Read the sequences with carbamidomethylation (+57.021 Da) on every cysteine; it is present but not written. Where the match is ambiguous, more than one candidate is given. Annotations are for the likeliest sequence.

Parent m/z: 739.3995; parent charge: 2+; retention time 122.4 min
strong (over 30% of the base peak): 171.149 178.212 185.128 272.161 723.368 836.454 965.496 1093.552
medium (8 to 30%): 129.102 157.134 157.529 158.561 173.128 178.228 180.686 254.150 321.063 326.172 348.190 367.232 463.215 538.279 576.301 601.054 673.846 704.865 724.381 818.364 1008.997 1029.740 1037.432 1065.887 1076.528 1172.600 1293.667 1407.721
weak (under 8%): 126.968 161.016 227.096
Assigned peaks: 129.102 (y1-H2O) | 157.134 (a2) | 185.128 (b2) | 254.150 (b3-H2O) | 272.161 (b3) | 348.190 (y3) | 367.232 (b4-H2O) | 463.215 (y4) | 538.279 (y9-H2O++) | 576.301 (y5) | 673.846 (y12-H2O++) | 723.368 (y6) | 836.454 (y7) | 965.496 (y8) | 1076.528 (y9-NH3) | 1093.552 (y9) | 1293.667 (y11)
Best match: LASLQELFLDSNK, 99%
Modified residues: none | Chemical formula: C66H108N16O22 | Error: +1.4 ppm | Matched intensity: 55% | Taxon: Macaca mulatta | Neutral mass: 1476.784 Da

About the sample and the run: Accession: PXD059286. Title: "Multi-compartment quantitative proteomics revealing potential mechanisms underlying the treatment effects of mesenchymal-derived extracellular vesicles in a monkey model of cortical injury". The material is from Macaca mulatta. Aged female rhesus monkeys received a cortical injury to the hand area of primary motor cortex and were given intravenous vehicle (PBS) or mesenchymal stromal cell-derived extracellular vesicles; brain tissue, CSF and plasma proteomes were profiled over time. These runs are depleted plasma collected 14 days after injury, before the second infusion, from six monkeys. Conditions of this sample: material: depleted plasma; health: cortical injury of primary motor cortex; time: 14 days after injury (before second infusion). The proteins had been digested by trypsin. The fragmentation method was HCD, and the measurements were made on Orbitrap Fusion Lumos.